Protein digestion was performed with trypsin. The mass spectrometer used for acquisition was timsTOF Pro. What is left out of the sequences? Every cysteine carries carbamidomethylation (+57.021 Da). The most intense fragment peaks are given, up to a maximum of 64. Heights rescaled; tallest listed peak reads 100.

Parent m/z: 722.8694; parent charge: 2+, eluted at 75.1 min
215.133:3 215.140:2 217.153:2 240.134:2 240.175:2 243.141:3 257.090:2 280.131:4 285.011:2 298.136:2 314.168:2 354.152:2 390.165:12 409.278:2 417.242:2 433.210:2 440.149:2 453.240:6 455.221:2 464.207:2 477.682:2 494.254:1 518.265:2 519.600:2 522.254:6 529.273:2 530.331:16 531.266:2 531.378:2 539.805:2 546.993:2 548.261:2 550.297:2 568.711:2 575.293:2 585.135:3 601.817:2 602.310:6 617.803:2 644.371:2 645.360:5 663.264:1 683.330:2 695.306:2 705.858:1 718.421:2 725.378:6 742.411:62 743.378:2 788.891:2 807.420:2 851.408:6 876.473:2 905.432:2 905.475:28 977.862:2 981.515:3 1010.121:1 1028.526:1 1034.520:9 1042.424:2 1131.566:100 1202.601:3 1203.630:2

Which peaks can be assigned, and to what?
y3 +ELR 417.242, y4 +I 530.331, y5 +D 645.360, y6 +P 742.411, y7 +Y 905.475, y7^2+ 453.240, y8 +E 1034.520, y9 +P 1131.566, y10 +A 1202.601, y10^2+ 601.817, b3 +ELA 314.168, y6-NH3 725.378, b5-H2O 522.254, a2 215.140, internal PEY 390.165

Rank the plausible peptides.
ELAPEYPDIELR
Estimated probability: 99%
Next best: none in contention